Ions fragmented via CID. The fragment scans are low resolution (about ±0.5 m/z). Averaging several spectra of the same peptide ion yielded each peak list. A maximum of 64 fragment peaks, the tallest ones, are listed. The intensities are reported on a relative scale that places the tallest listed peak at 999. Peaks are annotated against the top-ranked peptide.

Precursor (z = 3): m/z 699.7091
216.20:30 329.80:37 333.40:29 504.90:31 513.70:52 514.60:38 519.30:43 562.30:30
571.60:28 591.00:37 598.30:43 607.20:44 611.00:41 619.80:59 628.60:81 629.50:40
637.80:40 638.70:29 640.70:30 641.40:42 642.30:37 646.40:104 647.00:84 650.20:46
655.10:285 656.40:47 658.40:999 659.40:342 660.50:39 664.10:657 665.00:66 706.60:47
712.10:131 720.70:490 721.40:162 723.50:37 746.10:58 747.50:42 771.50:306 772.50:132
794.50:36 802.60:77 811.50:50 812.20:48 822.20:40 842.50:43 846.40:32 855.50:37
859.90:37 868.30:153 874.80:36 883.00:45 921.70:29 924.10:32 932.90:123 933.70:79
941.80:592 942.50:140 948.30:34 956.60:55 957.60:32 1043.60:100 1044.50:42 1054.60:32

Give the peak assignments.
y5 (658.40), y6 (771.50), y7 (842.50), y8 (956.60), y9 (1043.60), y13(2+) (747.50), y14(2+) (811.50), y15(2+) (868.30), y16(2+) (941.80), b2 (216.20), b9 (1054.60), b11(2+) (628.60), b12(2+) (664.10), b13(2+) (720.70), b16(2+) (883.00), y5-17 (641.40), b12-18(2+) (655.10), y16-18(2+) or y16-17(2+) (932.90), y5 13C (659.40), y6 13C (772.50), y8 13C (957.60), y9 13C (1044.50)

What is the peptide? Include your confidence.
SQFLQLHSLSNAIPVEWK
How sure: high

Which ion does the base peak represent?
The peak at m/z 658.40 belongs to y5, i.e. the last 5 residues (PVEWK), charge 1+.

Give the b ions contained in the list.
b2, b9, b11, b12, b13 and b16.